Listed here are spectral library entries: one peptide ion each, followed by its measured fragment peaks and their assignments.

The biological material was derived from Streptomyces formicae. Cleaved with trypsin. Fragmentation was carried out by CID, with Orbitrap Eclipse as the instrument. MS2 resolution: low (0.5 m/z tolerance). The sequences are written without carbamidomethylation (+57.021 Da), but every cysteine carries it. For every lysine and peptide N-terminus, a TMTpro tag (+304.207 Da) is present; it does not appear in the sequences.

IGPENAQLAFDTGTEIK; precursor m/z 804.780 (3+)
	444.2 | 5%
	451.3 | 55% = y1
	452.3 | 10% = y1+i
	532.3 | 5%
	532.7 | 12%
	533.2 | 15%
	563.4 | 5%
	564.4 | 100% = y2
	565.3 | 9% = y2+i
	583.8 | 5%
	599.8 | 28% = b9(2+)
	600.3 | 11%
	606.3 | 23%
	606.8 | 26%
	633.9 | 8%
	634.4 | 6% = y9-18(2+)
	670.2 | 5%
	670.8 | 27%
	671.4 | 44%
	676.3 | 5%
	693.5 | 12% = y3
	719.8 | 7%
	720.3 | 13%
	720.7 | 44%
	722.3 | 6%
	751.5 | 6%
	754.8 | 17%
	755.4 | 44%
	769.2 | 6%
	769.7 | 7%
	776.5 | 6% = y4-18
	781.3 | 18% = b12(2+)
	781.9 | 9%
	782.3 | 9%
	787.6 | 7%
	792.9 | 37%
	794.5 | 7% = y4
	833.5 | 5% = y5-18
	851.5 | 18% = y5
	852.5 | 7% = y5+i
	860.4 | 11% = b14(2+)
	915.9 | 66% = b15-18(2+)
	916.4 | 48%
	917.0 | 7%
	924.9 | 12% = b15(2+)
	925.4 | 6%
	972.5 | 16% = b16-18(2+)
	972.9 | 7%
	977.0 | 7%
	981.4 | 61% = b16(2+)
	981.9 | 46%
	982.5 | 6%
	1014.7 | 8% = b7
	1049.5 | 8%
	1063.5 | 6%
	1064.5 | 7%
	1065.5 | 8%
	1126.0 | 8%
	1127.6 | 16% = b8
	1128.1 | 7%
	1128.5 | 15%
	1129.0 | 8%
	1198.6 | 16% = b9
	1345.7 | 10% = b10
Assignment confidence: 99%

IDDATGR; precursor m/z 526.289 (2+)
	175.1 | 2% = y1
	215.1 | 3% = y2-17
	230.2 | 3%
	231.1 | 11%
	232.1 | 4% = y2
	321.2 | 3%
	357.1 | 5%
	358.1 | 7%
	404.2 | 100% = y4
	405.1 | 4% = y4+i
	409.1 | 7%
	418.3 | 13% = b1
	427.2 | 6%
	430.2 | 3%
	449.5 | 5%
	451.3 | 6%
	465.8 | 4%
	468.7 | 5%
	473.8 | 4%
	482.2 | 3%
	489.0 | 3%
	490.2 | 3%
	490.8 | 5%
	491.3 | 13%
	495.3 | 6%
	496.2 | 3%
	498.2 | 8%
	499.9 | 4%
	500.3 | 3%
	501.2 | 3%
	504.3 | 11%
	505.3 | 5%
	508.3 | 19%
	509.4 | 3%
	510.9 | 4%
	511.5 | 4%
	515.1 | 3%
	517.2 | 42% = precursor-18(2+)
	517.9 | 9%
	519.2 | 48% = y5
	519.9 | 3%
	520.4 | 4%
	533.3 | 39% = b2
	545.2 | 3%
	551.3 | 4%
	609.3 | 5%
	609.8 | 4%
	634.3 | 8% = y6
	648.4 | 97% = b3
	672.8 | 5%
	673.3 | 27%
	673.9 | 38%
	719.4 | 9% = b4
	820.5 | 14% = b5
	822.5 | 7%
	877.4 | 10% = b6
	890.4 | 7%
	891.4 | 27%
	892.4 | 9%
	893.5 | 16%
	894.4 | 35%
	895.4 | 29%
	896.4 | 28%
	897.4 | 23%
Assignment confidence: 99%

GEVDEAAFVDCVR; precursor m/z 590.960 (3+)
	175.1 | 7% = y1
	219.0 | 2%
	245.0 | 4%
	274.2 | 3% = y2
	353.1 | 2%
	398.1 | 12% = y6(2+)
	398.7 | 3%
	417.3 | 2%
	417.7 | 15% = b5(2+)
	418.2 | 2%
	433.8 | 8% = y7(2+)
	434.2 | 13% = y3
	435.2 | 3% = y3+i
	444.3 | 3% = b6-18(2+)
	452.7 | 4%
	453.2 | 82% = b6(2+)
	453.7 | 10%
	454.2 | 1%
	469.2 | 3% = y8(2+)
	479.7 | 3% = b7-18(2+)
	488.2 | 5%
	488.7 | 100% = b7(2+)
	489.2 | 25%
	489.7 | 2%
	491.2 | 5% = b2
	492.3 | 2% = b2+i
	542.2 | 1%
	549.2 | 63% = y4
	550.2 | 9% = y4+i
	554.8 | 1%
	560.3 | 1%
	561.5 | 3%
	562.2 | 76% = b8(2+)
	562.8 | 19%
	564.7 | 1%
	567.7 | 2%
	581.7 | 2%
	611.5 | 1%
	611.8 | 36% = b9(2+)
	612.3 | 11%
	648.0 | 2%
	648.4 | 56% = y5
	649.2 | 15% = y5+i
	650.1 | 3%
	669.3 | 3% = b10(2+)
	669.8 | 1%
	705.4 | 4%
	749.4 | 3% = b11(2+)
	752.9 | 2%
	753.5 | 44%
	795.3 | 56% = y6
	796.3 | 14% = y6+i
	798.9 | 14% = b12(2+)
	799.4 | 7%
	834.4 | 5% = b5
	866.4 | 16% = y7
	866.9 | 2%
	867.3 | 3%
	905.4 | 7% = b6
	937.4 | 2% = y8
	938.4 | 2%
	976.5 | 28% = b7
	977.5 | 8% = b7+i
	1123.5 | 3% = b8
Assignment confidence: 99%

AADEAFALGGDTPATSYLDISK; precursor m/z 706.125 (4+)
	381.8 | 7% = b5(2+)
	451.3 | 74% = y1
	452.3 | 13% = y1+i
	455.2 | 19%
	455.7 | 15%
	490.7 | 58%
	491.3 | 58%
	491.9 | 13%
	538.4 | 100% = y2
	539.4 | 33% = y2+i
	547.3 | 55%
	547.8 | 51%
	548.3 | 19%
	575.9 | 53% = b9(2+)
	576.4 | 38%
	576.9 | 14%
	604.3 | 12%
	604.9 | 12%
	642.4 | 7%
	650.3 | 9%
	651.4 | 7%
	671.5 | 10%
	680.4 | 10%
	692.6 | 8%
	712.7 | 23% = b12(2+)
	713.3 | 7%
	724.8 | 13%
	750.3 | 11% = y11(2+)
	750.9 | 9%
	756.4 | 14%
	756.9 | 9%
	762.3 | 27%
	762.7 | 20%
	763.0 | 8%
	763.5 | 7%
	766.5 | 9% = y4
	785.4 | 12%
	785.7 | 18%
	786.1 | 6%
	791.6 | 56%
	808.4 | 11% = y12(2+)
	836.4 | 20%
	836.9 | 45% = y13(2+)
	837.4 | 21%
	838.0 | 14%
	861.5 | 9%
	862.4 | 8%
	864.9 | 44%
	865.4 | 94% = y14(2+)
	866.1 | 57%
	909.4 | 7% = b6
	921.4 | 7% = y15(2+)
	921.9 | 9%
	963.4 | 9%
	963.9 | 7%
	980.5 | 15% = b7
	981.5 | 12% = b7+i
	1077.5 | 12%
	1078.0 | 7%
	1086.6 | 15%
	1087.0 | 13%
	1093.6 | 7% = b8
	1191.5 | 6%
	1192.6 | 7%
Assignment confidence: 99%

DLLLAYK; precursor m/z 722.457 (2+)
	230.2 | 6%
	305.2 | 3%
	420.2 | 77% = b1
	451.3 | 71% = y1
	451.9 | 5%
	452.3 | 5%
	505.4 | 4% = a2
	522.3 | 10%
	533.4 | 35% = b2
	549.3 | 9%
	607.9 | 3%
	613.4 | 9%
	613.8 | 8%
	614.4 | 99% = y2
	615.3 | 7% = y2+i
	618.4 | 7% = a3
	646.4 | 81% = b3
	647.3 | 6% = b3+i
	648.9 | 12%
	649.4 | 24%
	661.9 | 52%
	662.4 | 96%
	663.0 | 3%
	685.4 | 95% = y3
	686.4 | 11% = y3+i
	710.5 | 3%
	713.5 | 30% = precursor-18(2+)
	731.4 | 5% = a4
	759.1 | 3%
	759.5 | 83% = b4
	760.3 | 15% = b4+i
	798.6 | 83% = y4
	799.5 | 11% = y4+i
	830.5 | 100% = b5
	831.6 | 13% = b5+i
	857.8 | 3%
	911.5 | 41% = y5
	912.5 | 6% = y5+i
	965.5 | 5% = a6
	993.6 | 56% = b6
	994.6 | 12% = b6+i
	1024.6 | 81% = y6
	1025.2 | 3%
	1025.6 | 10%
	1139.7 | 9%
	1166.7 | 3%
	1211.7 | 8%
	1212.7 | 5%
	1214.7 | 28%
	1215.6 | 8%
	1268.7 | 5%
	1269.7 | 3%
	1271.7 | 3%
	1282.7 | 32%
	1283.7 | 69%
	1284.1 | 3%
	1284.7 | 28%
	1285.7 | 44%
	1286.8 | 89%
	1287.7 | 66%
	1288.7 | 87%
	1289.3 | 3%
	1289.8 | 70%
	1290.8 | 10%
Assignment confidence: 99%